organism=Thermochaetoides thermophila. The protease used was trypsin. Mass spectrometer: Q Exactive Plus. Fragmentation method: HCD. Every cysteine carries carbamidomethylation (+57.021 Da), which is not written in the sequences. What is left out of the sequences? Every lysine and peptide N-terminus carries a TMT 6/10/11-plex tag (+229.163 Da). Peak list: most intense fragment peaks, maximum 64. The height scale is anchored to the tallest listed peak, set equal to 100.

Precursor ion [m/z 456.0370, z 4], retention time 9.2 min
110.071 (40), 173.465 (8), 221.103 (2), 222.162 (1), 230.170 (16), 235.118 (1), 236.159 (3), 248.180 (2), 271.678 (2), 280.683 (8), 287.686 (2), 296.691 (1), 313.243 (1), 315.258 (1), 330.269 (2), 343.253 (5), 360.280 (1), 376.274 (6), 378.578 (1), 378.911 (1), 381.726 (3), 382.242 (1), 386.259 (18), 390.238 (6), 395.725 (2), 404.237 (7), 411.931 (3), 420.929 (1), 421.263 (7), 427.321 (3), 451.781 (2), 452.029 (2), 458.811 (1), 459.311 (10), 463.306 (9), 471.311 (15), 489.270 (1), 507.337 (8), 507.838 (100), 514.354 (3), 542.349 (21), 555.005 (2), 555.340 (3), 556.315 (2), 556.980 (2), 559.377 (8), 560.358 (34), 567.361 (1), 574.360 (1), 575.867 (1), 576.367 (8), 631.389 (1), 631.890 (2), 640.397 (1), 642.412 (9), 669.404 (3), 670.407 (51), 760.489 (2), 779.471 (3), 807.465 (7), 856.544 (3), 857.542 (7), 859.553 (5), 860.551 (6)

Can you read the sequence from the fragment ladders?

A neutral mass of 1820.119 Da follows from the precursor at m/z 456.0370 with charge 4+.

y series | from C-terminus | start H2O + H+ (19.018):
y1 376.274: +357.256 = K(+229.16)
y2 463.306: +87.032 = S
y3 560.358: +97.052 = P
From the end of the y ladder to the whole peptide (MH+): 1260.77 = a gap (residues unknown)

From a start of one proton (1.007), the b ions read from the N-terminal end:
b1 343.253: +342.246 = L/I with the terminal +229.16
b2 471.311: +128.058 = Q
b3 542.349: +71.038 = A
b4 670.407: +128.058 = Q
b5 807.465: +137.058 = H

Given the precursor mass, the b ion at 807.465 and the y ion at 560.358 break bonds that are 454.31 apart: a gap that fits K(+229.16) + P (order open)

Combined: LQAQH{454.31}PSK. These steps give only the mass of each gap. Mass does not tell L from I, so L stands for either.

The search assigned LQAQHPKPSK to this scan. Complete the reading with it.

The gap of 454.31 is PK(tmt), calculated 454.311.
Its calculated mass is 1820.124 Da, and the precursor gives 1820.119.

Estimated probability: 0.99
Explained peaks:
immonium H: 110.07
cleaved tag: 230.17
HP internal: 235.12
y(3)-H2O^2: 271.68
y(3)^2: 280.68
a(1): 315.26
b(1): 343.25
y(1): 376.27
b(5)-NH3^2: 395.73
b(5)^2: 404.24
b(7)^3: 421.26
parent-NH3^4: 451.78
parent-NH3^4+i: 452.03
y(4)^2: 459.31
y(2): 463.31
b(2): 471.31
y(5)^2: 507.84
a(3): 514.35
b(3): 542.35
y(3): 560.36
y(6)-H2O^2: 567.36
y(6)^2: 576.37
b(7)^2: 631.39
b(7)^2+i: 631.89
y(7)^2: 640.40
a(4): 642.41
b(4): 670.41
a(5): 779.47
b(5): 807.47